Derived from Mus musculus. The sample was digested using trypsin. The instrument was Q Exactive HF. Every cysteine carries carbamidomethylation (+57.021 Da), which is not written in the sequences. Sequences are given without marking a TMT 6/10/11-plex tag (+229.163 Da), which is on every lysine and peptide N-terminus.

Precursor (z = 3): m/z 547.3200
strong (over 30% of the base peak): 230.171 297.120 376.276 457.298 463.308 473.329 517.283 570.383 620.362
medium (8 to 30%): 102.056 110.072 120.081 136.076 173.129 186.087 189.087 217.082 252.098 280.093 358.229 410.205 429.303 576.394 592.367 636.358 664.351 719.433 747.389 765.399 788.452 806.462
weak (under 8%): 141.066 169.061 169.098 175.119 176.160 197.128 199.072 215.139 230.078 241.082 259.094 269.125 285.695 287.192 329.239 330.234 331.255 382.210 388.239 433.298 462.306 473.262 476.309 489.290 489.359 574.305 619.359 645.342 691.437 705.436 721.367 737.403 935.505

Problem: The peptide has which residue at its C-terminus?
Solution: K, that is, lysine.

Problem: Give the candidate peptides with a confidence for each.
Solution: GAVYVSEELSK
Posterior probability: 90%
Other contenders: -

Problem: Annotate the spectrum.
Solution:
mz,ion
102.056,imm E
136.076,imm Y
189.087,int(SE-CO)
199.072,int(SE-H2O)
217.082,int(SE)
230.171,whole tag
241.082,int(EE-H2O)
259.094,int(EE)
287.192,b1
330.234,a2
358.229,b2
376.276,y1
429.303,a3
457.298,b3
463.308,y2
576.394,y3
592.367,a4
620.362,b4
691.437,a5
705.436,y4
719.433,b5
788.452,b6-H2O
806.462,b6
935.505,b7